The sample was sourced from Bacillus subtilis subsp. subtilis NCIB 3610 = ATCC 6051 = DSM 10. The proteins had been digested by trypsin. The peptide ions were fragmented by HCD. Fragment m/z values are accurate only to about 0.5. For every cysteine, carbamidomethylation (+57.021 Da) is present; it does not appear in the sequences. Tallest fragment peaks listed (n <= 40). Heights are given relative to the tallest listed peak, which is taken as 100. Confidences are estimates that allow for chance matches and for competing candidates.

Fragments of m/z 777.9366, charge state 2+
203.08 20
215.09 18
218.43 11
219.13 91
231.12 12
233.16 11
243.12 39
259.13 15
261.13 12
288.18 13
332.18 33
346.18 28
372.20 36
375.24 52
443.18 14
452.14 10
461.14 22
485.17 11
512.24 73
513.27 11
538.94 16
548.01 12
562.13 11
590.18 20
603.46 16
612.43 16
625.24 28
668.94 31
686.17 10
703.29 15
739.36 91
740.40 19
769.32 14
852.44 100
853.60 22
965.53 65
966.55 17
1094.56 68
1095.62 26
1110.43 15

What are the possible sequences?
AFLEELLNIHSLR - 0.99

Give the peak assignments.
y7 (852.44), y6 (739.36), b2 (219.13), y4 (512.24), y9 (1094.56), y8 (965.53), y3 (375.24), b3 (332.18), y11++ (668.94), y5 (625.24), y9 iso1 (1095.62), y7 iso1 (853.60), b4 (461.14), b5 (590.18), y6 iso1 (740.40), y8 iso1 (966.55), y10-H2O++ (603.46), y10++ (612.43), y9-H2O++ (538.94), b6 (703.29), b4-H2O (443.18), y2 (288.18), y9++ (548.01), y4 iso1 (513.27), a5 (562.13)